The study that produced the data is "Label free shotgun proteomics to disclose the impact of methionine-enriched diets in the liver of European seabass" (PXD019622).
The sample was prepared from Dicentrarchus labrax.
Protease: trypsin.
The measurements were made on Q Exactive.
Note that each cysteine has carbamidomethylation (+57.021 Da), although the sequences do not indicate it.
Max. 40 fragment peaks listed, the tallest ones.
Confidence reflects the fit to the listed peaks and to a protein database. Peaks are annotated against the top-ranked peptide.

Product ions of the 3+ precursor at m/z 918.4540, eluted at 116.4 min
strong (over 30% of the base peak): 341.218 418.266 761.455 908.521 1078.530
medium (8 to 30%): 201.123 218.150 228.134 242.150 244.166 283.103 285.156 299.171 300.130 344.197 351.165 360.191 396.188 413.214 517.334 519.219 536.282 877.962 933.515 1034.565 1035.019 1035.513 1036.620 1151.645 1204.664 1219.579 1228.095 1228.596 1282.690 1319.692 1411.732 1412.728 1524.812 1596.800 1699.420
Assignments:
* 218.150 = y2
* 418.266 = y4
* 517.334 = y5
* 761.455 = y7
* 908.521 = y8
* 1036.620 = y9
* 1151.645 = y10
* 1282.690 = y11
* 1411.732 = y12
* 1524.812 = y13
* 1035.019 = y18^2
* 1078.530 = y19^2
* 1228.095 = y22^2
* 299.171 = b3
* 413.214 = b4
* 201.123 = y2-NH3
* 1219.579 = y22-NH3^2
* 396.188 = b4-NH3
* 228.134 = internal-LN
* 242.150 = internal-QL
* 285.156 = internal-LNG
* 300.130 = internal-NGQ
* 344.197 = internal-PFV
* 1035.513 = y18^2 isotope
* 1228.596 = y22^2 isotope
* 1412.728 = y12 isotope
Best match: GQLNGQSGEETQLEMDKFPFVSLAK 99%
Calculated monoisotopic mass: 2752.3378 Da
Matched intensity: 74%
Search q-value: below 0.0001